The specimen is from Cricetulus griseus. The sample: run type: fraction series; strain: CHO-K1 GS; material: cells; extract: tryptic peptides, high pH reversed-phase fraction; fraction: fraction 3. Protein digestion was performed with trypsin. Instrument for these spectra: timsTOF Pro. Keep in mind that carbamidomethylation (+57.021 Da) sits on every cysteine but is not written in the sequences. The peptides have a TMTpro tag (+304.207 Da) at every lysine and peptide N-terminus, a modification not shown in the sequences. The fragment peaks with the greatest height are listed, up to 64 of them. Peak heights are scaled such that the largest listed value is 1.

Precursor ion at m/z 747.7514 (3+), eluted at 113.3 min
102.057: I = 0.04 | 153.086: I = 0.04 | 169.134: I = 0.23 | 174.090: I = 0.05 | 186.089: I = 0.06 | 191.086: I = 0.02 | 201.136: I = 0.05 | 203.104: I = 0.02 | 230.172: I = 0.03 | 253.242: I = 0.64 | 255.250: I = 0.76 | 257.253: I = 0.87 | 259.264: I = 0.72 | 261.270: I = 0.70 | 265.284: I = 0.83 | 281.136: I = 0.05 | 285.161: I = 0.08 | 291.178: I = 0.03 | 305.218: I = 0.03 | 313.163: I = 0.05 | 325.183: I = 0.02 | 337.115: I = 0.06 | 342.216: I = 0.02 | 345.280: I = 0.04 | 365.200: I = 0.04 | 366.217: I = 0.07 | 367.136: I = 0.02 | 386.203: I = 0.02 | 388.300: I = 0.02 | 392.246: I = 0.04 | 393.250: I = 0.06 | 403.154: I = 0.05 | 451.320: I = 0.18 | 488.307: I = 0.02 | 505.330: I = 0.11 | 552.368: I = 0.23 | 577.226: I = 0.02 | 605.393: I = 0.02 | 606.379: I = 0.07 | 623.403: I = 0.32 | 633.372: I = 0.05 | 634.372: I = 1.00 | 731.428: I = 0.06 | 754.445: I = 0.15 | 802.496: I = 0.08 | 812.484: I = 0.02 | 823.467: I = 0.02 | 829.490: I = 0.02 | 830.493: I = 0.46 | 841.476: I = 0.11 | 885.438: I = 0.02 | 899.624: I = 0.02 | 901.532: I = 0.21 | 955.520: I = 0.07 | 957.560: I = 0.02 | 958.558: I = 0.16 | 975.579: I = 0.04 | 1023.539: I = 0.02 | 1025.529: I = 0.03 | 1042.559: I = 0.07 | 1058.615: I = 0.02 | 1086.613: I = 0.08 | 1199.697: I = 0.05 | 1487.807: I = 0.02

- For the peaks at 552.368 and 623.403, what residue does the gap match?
  The two peaks differ by 71.035; this matches alanine (A), residue mass 71.037.

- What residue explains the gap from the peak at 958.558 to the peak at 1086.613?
  The gap equals 128.055 and corresponds to glutamine (Q), which has a residue mass of 128.059.

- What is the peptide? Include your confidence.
  SLEPVAGQLSNSMATK - 0.99

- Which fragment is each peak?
  386.20 → internal GQLS
392.25 → b1
451.32 → y1
505.33 → b2
552.37 → y2
605.39 → y3-H2O
606.38 → a3
623.40 → y3
634.37 → b3
731.43 → b4
754.45 → y4
802.50 → a5
812.48 → b5-H2O
823.47 → y5-H2O
830.49 → b5
841.48 → y5
901.53 → b6
955.52 → y6
958.56 → b7
1025.53 → y7-NH3
1042.56 → y7
1058.62 → a8
1086.61 → b8
1199.70 → b9
1487.81 → b12

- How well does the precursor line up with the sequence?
  Error -0.4 ppm vs. calculated m/z 747.7517.

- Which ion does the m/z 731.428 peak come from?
  For m/z 731.428, the assignment is b4: the first 4 residues (SLEP), charge 1+.

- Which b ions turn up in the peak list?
  b1, b2, b3, b4, b5, b6, b7, b8, b9 and b12.